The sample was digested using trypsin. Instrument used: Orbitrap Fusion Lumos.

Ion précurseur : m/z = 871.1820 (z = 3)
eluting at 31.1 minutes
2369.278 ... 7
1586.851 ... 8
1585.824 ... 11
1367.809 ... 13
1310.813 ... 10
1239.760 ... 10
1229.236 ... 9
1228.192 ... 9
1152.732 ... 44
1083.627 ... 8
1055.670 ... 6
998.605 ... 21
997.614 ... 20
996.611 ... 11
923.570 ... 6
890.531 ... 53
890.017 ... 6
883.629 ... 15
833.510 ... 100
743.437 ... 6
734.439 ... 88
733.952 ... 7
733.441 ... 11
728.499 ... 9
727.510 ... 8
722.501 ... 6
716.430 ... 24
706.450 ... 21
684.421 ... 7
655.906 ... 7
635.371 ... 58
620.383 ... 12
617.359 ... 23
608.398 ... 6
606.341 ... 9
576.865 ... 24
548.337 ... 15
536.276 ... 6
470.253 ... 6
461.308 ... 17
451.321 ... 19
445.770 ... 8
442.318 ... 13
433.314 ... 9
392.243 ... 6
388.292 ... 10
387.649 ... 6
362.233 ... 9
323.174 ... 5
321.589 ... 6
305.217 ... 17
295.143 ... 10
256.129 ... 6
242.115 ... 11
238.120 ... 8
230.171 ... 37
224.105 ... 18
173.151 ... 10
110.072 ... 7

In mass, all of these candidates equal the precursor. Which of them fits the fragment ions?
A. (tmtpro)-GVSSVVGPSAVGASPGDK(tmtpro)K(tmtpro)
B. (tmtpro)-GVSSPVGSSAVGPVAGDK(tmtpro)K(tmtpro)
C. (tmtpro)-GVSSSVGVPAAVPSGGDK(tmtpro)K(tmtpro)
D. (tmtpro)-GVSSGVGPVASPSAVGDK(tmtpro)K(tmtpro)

It's A: (tmtpro)-GVSSVVGPSAVGASPGDK(tmtpro)K(tmtpro). Matching b and y ions: 21 for A, 8 for B, 9 for C and 8 for D.

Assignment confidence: confident, 99%
Labelled peaks: int GPS-H2O (224.105); int PSA-H2O (238.120); int GPS (242.115); int PSA (256.129); whole tag (305.217); b1 (362.233); a2 (433.314); y2(2+) (442.318); y1 (451.321); b2 (461.308); b3 (548.337); y5(2+) (576.865); b4-H2O (617.359); y6(2+) (620.383); b4 (635.371); y7(2+) (655.906); y8(2+) (684.421); b5-H2O (716.430); y9(2+) (733.952); b5 (734.439); b6 (833.510); y2 (883.629); y13(2+) (890.017); b7 (890.531); y4 (1055.670); y5 (1152.732); y6 (1239.760); y7 (1310.813); y8 (1367.809)